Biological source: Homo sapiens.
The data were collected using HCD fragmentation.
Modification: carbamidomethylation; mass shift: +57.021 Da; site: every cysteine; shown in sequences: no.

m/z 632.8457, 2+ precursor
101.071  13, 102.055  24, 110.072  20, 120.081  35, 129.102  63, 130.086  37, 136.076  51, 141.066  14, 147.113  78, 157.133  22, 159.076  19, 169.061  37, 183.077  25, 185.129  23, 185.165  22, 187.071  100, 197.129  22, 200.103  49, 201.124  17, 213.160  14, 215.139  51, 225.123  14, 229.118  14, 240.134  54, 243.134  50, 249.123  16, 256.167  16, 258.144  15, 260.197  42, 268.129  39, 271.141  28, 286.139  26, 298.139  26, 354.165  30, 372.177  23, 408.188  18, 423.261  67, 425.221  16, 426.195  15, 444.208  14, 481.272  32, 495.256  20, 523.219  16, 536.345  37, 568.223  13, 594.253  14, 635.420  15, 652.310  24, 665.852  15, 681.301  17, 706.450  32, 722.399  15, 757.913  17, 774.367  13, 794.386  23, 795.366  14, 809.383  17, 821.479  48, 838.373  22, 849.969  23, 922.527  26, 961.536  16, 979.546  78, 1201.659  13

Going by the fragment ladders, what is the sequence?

Precursor m/z 632.8457 at 2+ works out to 1263.677 Da neutral mass.

y ladder (C-terminus first), start = water + proton (19.018):
y1 147.113: +128.095 = K
y2 260.197: +113.084 = L/I
y3 423.261: +163.064 = Y
y4 536.345: +113.084 = L/I
y5 635.420: +99.075 = V
y6 706.450: +71.030 = A
y7 821.479: +115.029 = D
y8 922.527: +101.048 = T
y9 979.546: +57.019 = G
Last y ion to MH+: 285.14 = a gap consistent with E + R, or V + W

b-ion ladder, read starting at the N-terminus, from a single proton (1.007):
b? 187.071: +186.064 = a gap consistent with W, or A + D, or E + G
b? 286.139: +99.068 = V
b? 444.208: +158.069 = a gap consistent with A + S, or G + T

That gives <186.064>VGTDAVLYLK; these steps do not settle the rest. L is written for L/I.

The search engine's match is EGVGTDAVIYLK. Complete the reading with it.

The gap of 186.064 is EG, calculated 186.064.
Its calculated mass is 1263.671 Da, and the precursor gives 1263.677.

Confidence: confident
Fragment annotation: a1 102.055 | y1-H2O 129.102 | y1-NH3 130.086 | imm. Y 136.076 | y1 147.113 | a2 159.076 | b2-H2O 169.061 | internal-VI-CO 185.165 | b2 187.071 | internal-VI 213.160 | a3 258.144 | y2 260.197 | b3-H2O 268.129 | b3 286.139 | y3 423.261 | b5-H2O 426.195 | b5 444.208 | y9-H2O 2+ 481.272 | y4 536.345 | y5 635.420 | y6 706.450 | y7 821.479 | y8 922.527 | y9-H2O 961.536 | y9 979.546